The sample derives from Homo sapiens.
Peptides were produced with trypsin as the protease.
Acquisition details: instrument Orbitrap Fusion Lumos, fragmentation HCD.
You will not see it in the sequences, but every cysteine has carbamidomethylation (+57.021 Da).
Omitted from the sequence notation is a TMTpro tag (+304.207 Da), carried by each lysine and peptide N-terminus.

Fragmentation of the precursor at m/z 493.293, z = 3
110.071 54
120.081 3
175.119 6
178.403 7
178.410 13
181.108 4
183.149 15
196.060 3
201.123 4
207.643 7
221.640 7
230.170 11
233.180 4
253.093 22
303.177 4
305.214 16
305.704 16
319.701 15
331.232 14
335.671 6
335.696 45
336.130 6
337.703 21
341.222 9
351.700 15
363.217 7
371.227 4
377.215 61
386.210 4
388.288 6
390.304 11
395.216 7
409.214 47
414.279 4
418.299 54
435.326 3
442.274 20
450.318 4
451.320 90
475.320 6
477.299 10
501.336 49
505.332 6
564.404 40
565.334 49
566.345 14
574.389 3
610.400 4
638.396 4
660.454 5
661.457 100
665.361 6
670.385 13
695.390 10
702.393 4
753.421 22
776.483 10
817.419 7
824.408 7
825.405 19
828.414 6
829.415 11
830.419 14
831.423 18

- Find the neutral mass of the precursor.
  Neutral mass: 1476.857 Da; formula: (m/z − 1.00728) × 3.

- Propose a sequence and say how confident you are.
  LM(+15.99)HDPLK, almost certain, 99%

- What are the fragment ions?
  imm(H) 110.071; int. HD 253.093; cleaved tag 305.214; y3++ 331.232; b3++ 351.700; a1 390.304; b4++ 409.214; b1 418.299; y1 451.320; b2-CH4SO 501.336; y2 564.404; b2 565.334; b3-CH4SO 638.396; y3 661.457; b3 702.393; b4-CH4SO 753.421; y4 776.483; b4 817.419

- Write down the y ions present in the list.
  y1, y2, y3 and y4.

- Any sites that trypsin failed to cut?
  Zero missed sites.

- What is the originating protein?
  Dual E2 ubiquitin-conjugating enzyme/E3 ubiquitin-protein ligase BIRC6 (BIRC6, Q9NR09), residues 1893 to 1899.